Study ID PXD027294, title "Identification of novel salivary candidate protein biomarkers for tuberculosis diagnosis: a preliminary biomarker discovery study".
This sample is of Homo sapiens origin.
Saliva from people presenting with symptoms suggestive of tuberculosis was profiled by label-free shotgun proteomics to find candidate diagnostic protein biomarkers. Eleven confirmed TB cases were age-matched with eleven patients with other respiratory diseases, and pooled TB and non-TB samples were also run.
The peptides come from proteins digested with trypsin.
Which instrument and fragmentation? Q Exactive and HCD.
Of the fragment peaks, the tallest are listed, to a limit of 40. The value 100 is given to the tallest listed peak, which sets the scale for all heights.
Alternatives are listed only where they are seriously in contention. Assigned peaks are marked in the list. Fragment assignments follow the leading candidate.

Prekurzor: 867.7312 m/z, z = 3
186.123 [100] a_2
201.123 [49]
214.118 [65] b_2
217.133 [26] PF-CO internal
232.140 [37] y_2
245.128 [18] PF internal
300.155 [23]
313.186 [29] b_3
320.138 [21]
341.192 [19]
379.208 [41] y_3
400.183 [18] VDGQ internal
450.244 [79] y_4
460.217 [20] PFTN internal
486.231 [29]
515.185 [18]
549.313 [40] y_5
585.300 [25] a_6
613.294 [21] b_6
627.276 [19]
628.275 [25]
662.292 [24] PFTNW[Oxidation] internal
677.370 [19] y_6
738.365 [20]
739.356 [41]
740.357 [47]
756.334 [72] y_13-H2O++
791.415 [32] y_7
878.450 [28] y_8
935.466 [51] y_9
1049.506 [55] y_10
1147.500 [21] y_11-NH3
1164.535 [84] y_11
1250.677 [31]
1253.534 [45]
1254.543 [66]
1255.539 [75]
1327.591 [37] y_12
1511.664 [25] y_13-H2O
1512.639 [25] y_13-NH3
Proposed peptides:
1. NVVDGQPFTNW[Oxidation]YDNGSNQVAFGR, 0.70
Observed mass: 2600.172 Da